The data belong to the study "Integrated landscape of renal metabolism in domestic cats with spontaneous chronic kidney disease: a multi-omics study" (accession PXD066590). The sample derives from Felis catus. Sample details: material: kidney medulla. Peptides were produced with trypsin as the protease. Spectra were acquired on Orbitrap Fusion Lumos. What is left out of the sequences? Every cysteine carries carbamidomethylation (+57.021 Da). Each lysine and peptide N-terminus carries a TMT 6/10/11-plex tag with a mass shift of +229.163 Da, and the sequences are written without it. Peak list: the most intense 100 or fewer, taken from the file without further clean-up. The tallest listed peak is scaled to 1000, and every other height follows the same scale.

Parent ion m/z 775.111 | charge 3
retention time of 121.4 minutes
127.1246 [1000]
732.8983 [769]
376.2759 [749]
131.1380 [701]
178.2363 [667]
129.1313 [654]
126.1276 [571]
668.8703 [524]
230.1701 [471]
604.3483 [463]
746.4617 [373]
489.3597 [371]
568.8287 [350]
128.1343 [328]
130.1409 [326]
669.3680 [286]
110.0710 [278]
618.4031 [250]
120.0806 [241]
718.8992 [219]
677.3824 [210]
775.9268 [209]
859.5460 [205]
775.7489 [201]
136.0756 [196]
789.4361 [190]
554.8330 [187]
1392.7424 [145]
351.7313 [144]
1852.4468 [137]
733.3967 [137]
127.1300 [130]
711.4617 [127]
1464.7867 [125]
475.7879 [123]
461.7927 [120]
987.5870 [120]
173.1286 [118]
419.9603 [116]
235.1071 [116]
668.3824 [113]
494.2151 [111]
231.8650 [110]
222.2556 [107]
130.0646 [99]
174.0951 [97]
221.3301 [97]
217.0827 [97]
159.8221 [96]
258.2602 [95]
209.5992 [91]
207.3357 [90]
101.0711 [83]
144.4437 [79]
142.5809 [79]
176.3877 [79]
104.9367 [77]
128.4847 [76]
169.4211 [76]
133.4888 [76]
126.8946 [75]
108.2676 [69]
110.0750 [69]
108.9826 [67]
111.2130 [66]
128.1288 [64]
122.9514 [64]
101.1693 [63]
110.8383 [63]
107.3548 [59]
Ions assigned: 376.28 y1 +K; 489.36 y2 +I; 618.40 y3 +E; 746.46 y4 +Q; 859.55 y5 +I; 351.73 b2++ +KD; 475.79 b4++ +TF; 568.83 b5++ +W; 604.35 b6++ +A; 668.87 b7++ +E; 1464.79 b8 +Q; 732.90 b8++; 789.44 b9++ +I; 217.08 internal DT; 101.07 immonium Q; 120.08 immonium F; 230.17 whole tag; 126.13 reporter; 127.12 reporter; 127.13 reporter; 128.13 reporter; 128.13 reporter; 129.13 reporter; 130.14 reporter; 131.14 reporter; 669.37 b7++ isotope; 733.40 b8++ isotope
Shortlist: {"KDTFWAEQIQEIK": "almost certain, 99%"}
Formula: C99[13C]12H174N21[15N]3O29
Explained intensity: 64%
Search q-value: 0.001
Protein: Spectrin repeat containing nuclear envelope protein 2 (SYNE2, A0ABI7ZTI8)